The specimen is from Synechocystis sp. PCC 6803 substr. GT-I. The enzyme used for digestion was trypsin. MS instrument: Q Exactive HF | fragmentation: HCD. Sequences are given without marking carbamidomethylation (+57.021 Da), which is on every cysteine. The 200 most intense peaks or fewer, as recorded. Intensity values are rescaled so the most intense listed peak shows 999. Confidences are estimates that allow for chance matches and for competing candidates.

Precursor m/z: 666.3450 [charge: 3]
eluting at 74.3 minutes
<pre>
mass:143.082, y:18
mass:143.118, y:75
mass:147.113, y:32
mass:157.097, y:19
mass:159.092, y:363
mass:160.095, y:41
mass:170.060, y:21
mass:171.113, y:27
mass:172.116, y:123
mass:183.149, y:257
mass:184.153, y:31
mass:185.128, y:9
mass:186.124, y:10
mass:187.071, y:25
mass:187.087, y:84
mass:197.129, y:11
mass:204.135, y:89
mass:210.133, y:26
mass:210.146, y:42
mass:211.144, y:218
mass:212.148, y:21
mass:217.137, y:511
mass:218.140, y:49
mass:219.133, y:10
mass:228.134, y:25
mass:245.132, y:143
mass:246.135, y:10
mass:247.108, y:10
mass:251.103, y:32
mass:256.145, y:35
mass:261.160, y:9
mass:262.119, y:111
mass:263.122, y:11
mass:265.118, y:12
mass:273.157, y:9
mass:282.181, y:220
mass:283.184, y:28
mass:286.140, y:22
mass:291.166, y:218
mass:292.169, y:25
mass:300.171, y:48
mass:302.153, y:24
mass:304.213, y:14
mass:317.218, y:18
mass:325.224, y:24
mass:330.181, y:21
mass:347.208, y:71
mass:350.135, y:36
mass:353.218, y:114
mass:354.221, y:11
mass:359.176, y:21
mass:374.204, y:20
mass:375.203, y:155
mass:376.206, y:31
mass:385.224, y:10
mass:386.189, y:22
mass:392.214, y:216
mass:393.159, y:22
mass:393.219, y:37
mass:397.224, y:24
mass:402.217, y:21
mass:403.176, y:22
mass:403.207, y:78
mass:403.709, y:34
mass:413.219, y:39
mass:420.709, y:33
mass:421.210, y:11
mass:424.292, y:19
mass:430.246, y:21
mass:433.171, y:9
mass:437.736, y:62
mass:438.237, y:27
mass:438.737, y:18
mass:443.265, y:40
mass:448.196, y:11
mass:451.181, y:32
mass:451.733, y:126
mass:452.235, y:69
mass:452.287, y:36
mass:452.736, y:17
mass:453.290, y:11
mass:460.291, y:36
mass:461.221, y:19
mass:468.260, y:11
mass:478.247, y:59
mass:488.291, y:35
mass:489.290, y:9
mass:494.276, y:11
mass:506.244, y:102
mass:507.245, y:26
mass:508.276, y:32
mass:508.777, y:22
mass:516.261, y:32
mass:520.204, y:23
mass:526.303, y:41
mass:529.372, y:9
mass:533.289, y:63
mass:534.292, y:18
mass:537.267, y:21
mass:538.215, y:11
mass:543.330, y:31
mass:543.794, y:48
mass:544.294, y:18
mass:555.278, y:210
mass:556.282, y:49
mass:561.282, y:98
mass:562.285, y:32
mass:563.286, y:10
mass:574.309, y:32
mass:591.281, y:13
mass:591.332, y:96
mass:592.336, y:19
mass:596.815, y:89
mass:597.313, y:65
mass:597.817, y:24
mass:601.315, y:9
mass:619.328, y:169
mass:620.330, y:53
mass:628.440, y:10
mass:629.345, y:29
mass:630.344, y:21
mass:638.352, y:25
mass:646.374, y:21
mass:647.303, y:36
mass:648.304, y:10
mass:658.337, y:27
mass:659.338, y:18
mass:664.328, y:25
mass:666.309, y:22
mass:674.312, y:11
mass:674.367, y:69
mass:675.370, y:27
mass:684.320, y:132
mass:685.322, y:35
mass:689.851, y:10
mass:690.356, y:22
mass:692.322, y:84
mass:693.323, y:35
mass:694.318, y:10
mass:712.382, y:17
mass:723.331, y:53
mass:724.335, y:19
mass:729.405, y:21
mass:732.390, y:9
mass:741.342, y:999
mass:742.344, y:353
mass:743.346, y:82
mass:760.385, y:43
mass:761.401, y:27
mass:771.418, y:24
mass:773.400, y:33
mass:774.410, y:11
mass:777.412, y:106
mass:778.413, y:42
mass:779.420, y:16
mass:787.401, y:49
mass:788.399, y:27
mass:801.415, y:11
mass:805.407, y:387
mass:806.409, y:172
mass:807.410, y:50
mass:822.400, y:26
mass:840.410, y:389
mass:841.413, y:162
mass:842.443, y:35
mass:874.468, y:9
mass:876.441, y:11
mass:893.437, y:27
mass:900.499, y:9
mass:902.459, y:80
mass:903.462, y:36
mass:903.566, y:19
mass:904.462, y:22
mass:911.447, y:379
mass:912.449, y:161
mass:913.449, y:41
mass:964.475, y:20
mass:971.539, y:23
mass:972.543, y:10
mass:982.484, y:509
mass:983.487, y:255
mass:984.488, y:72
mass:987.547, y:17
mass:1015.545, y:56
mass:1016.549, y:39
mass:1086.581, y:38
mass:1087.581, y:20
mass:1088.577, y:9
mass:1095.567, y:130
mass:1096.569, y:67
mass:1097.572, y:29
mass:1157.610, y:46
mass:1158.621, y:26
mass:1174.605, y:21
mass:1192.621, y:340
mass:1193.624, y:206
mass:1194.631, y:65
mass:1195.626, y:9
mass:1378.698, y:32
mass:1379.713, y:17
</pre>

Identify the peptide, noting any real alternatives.
MLGGFLWPLAAVGEYTSGK (near certain, 99%)

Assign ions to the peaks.
| m/z | ion |
|---|---|
| 143.08 | internal-AA |
| 143.12 | internal-LG-CO |
| 147.11 | y1 |
| 157.10 | internal-VG |
| 159.09 | immonium W |
| 160.10 | immonium W isotope |
| 171.11 | internal-LG |
| 183.15 | internal-PL-CO |
| 184.15 | internal-PL-CO isotope |
| 185.13 | internal-LA |
| 186.12 | y2-H2O |
| 187.07 | internal-GE |
| 204.14 | y2 |
| 211.14 | internal-PL |
| 212.15 | internal-PL isotope |
| 217.14 | a2 |
| 218.14 | a2 isotope |
| 228.13 | internal-LGG |
| 245.13 | b2 |
| 246.14 | b2 isotope |
| 247.11 | internal-YT-H2O |
| 261.16 | internal-FL |
| 262.12 | internal-GGF |
| 263.12 | internal-GGF isotope |
| 265.12 | internal-YT |
| 273.16 | y3-H2O |
| 282.18 | internal-PLA |
| 283.18 | internal-PLA isotope |
| 286.14 | internal-VGE |
| 291.17 | y3 |
| 292.17 | y3 isotope |
| 300.17 | internal-LW |
| 302.15 | b3 |
| 350.14 | internal-GEY |
| 353.22 | internal-PLAA |
| 354.22 | internal-PLAA isotope |
| 359.18 | b4 |
| 374.20 | y4-H2O |
| 375.20 | internal-LGGF |
| 376.21 | internal-LGGF isotope |
| 392.21 | y4 |
| 393.22 | y4 isotope |
| 397.22 | internal-LWP |
| 420.71 | y8++ |
| 421.21 | y8++ isotope |
| 451.18 | internal-GEYT |
| 452.29 | internal-PLAAV |
| 453.29 | internal-PLAAV isotope |
| 468.26 | internal-WPLA |
| 478.25 | a5 |
| 506.24 | b5 |
| 507.25 | b5 isotope |
| 537.27 | y5-H2O |
| 544.29 | internal-FLWP |
| 555.28 | y5 |
| 556.28 | y5 isotope |
| 591.33 | a6 |
| 592.34 | a6 isotope |
| 596.82 | y12++ |
| 597.31 | y12++ isotope |
| 597.82 | y12++ 2nd isotope |
| 601.32 | b6-H2O |
| 619.33 | b6 |
| 620.33 | b6 isotope |
| 684.32 | y6 |
| 685.32 | y6 isotope |
| 689.85 | y13++ |
| 723.33 | y7-H2O |
| 724.34 | y7-H2O isotope |
| 741.34 | y7 |
| 742.34 | y7 isotope |
| 743.35 | y7 2nd isotope |
| 777.41 | a7 |
| 778.41 | a7 isotope |
| 779.42 | a7 2nd isotope |
| 787.40 | b7-H2O |
| 788.40 | b7-H2O isotope |
| 805.41 | b7 |
| 806.41 | b7 isotope |
| 807.41 | b7 2nd isotope |
| 822.40 | y8-H2O |
| 840.41 | y8 |
| 841.41 | y8 isotope |
| 874.47 | a8 |
| 893.44 | y9-H2O |
| 902.46 | b8 |
| 903.46 | b8 isotope |
| 904.46 | b8 2nd isotope |
| 911.45 | y9 |
| 912.45 | y9 isotope |
| 913.45 | y9 2nd isotope |
| 964.48 | y10-H2O |
| 982.48 | y10 |
| 983.49 | y10 isotope |
| 984.49 | y10 2nd isotope |
| 987.55 | a9 |
| 1015.55 | b9 |
| 1016.55 | b9 isotope |
| 1086.58 | b10 |
| 1087.58 | b10 isotope |
| 1088.58 | b10 2nd isotope |
| 1095.57 | y11 |
| 1096.57 | y11 isotope |
| 1097.57 | y11 2nd isotope |
| 1157.61 | b11 |
| 1158.62 | b11 isotope |
| 1174.61 | y12-H2O |
| 1192.62 | y12 |
| 1193.62 | y12 isotope |
| 1194.63 | y12 2nd isotope |
| 1195.63 | y12 3rd isotope |
| 1378.70 | y13 |
| 1379.71 | y13 isotope |

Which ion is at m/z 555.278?
At m/z 555.278: y5, corresponding to the last 5 residues (YTSGK), charge 1+.